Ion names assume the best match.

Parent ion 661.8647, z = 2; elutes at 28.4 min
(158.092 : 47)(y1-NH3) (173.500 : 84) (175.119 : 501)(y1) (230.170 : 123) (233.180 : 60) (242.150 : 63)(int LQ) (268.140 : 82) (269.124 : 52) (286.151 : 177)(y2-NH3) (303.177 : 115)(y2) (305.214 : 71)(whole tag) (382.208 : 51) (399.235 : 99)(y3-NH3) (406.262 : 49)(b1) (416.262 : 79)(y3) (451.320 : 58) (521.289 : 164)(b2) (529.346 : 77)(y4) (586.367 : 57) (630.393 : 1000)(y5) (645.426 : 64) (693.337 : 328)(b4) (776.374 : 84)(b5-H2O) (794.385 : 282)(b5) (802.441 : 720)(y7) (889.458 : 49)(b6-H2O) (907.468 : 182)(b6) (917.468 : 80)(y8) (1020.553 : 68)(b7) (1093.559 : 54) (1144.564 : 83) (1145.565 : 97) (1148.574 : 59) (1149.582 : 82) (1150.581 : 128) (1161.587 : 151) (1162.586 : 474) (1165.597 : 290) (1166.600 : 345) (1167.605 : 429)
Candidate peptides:
1. (+304.21)-TDGDTLLQR: 99%
Modifications: a TMTpro tag on the N-terminus
Formula: C49[13C]7H96N14[15N]2O20
Precursor mass error: -1.0 ppm
Source protein: Sodium- and chloride-dependent glycine transporter 1 (Slc6a9, P28572)
Position in protein: 567-575
Species: Rattus norvegicus
Neutral mass: 1321.715 Da
Residues whose order the peaks leave open: G3-D4

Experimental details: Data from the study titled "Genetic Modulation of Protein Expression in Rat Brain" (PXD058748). Organism(s): Rattus norvegicus. Conditions of this sample: material: whole brain. Protease: trypsin. MS instrument: Orbitrap Fusion | fragmentation: HCD.